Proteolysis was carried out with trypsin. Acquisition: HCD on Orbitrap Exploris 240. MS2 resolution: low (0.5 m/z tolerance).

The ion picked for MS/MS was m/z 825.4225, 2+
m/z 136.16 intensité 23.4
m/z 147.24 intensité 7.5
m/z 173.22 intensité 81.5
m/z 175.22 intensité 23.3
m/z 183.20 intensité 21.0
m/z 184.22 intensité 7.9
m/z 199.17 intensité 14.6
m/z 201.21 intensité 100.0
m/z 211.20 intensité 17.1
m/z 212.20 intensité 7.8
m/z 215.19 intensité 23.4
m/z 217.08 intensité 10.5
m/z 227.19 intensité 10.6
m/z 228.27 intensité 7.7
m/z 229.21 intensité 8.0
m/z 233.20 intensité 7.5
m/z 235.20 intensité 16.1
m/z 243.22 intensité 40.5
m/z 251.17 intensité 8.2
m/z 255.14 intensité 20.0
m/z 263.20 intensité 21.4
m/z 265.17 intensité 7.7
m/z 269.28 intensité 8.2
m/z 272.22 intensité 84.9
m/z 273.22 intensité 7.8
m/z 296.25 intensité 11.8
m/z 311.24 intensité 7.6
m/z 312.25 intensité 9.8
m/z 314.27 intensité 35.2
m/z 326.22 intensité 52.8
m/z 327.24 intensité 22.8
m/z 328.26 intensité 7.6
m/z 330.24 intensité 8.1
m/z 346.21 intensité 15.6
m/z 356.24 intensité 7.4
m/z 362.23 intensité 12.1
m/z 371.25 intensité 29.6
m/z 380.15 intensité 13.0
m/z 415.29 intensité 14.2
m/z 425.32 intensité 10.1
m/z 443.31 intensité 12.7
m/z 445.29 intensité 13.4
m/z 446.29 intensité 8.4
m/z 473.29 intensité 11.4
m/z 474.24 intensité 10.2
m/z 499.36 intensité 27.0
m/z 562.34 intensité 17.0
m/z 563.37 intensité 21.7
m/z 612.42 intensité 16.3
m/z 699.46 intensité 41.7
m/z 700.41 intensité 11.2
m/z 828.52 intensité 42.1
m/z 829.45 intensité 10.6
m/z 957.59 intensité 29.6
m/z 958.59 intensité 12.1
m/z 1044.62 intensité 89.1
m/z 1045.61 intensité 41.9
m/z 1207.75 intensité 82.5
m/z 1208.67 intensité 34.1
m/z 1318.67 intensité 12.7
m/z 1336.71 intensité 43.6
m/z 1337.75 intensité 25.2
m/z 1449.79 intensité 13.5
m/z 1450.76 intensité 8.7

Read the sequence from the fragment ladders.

The precursor has m/z 825.4225 and charge 2+, which gives a neutral mass of 1648.830 Da.

y series (read from the C-terminus; start 19.018, water plus a proton):
y1 175.22: +156.20 = R
y2 272.22: +97.00 = P
y3 371.25: +99.03 = V
y4 499.36: +128.11 = K/Q
y5 612.42: +113.06 = L/I
y6 699.46: +87.04 = S
y7 828.52: +129.06 = E
y8 957.59: +129.07 = E
y9 1044.62: +87.03 = S
y10 1207.75: +163.13 = Y
y11 1336.71: +128.96 = E
y12 1449.79: +113.08 = L/I
Interval from the last y ion to the full peptide (MH+): 200.05 = a gap consistent with A + E, or C + P, or L/I + S, or T + V

b fragments, read from the N-terminus, starting with one proton (1.007):
b2 201.21: +200.20 = a gap consistent with A + E, or C + P, or L/I + S, or T + V
b3 314.27: +113.06 = L/I
b4 443.31: +129.04 = E

Reading, N- to C-terminus: {200.20}LEYSEESL(K/Q)VPR (unresolved stretches are given as masses). Leu and Ile weigh the same, so both are written L.

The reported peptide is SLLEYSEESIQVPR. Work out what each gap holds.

- SL: calculated 200.116, observed 200.20
Peptide mass: 1648.831 Da (calculated).

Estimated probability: 99%
Assigned peaks: Y immonium 136.16; a2 173.22; y1 175.22; b2-H2O 183.20; b2 201.21; y2-NH3 255.14; y2 272.22; b3-H2O 296.25; b3 314.27; y3 371.25; a4 415.29; b4-H2O 425.32; b4 443.31; y4 499.36; y5 612.42; y6 699.46; y6 M+1 700.41; y7 828.52; y7 M+1 829.45; y8 957.59; y8 M+1 958.59; y9 1044.62; y9 M+1 1045.61; y10 1207.75; y10 M+1 1208.67; y11-H2O 1318.67; y11 1336.71; y11 M+1 1337.75; y12 1449.79; y12 M+1 1450.76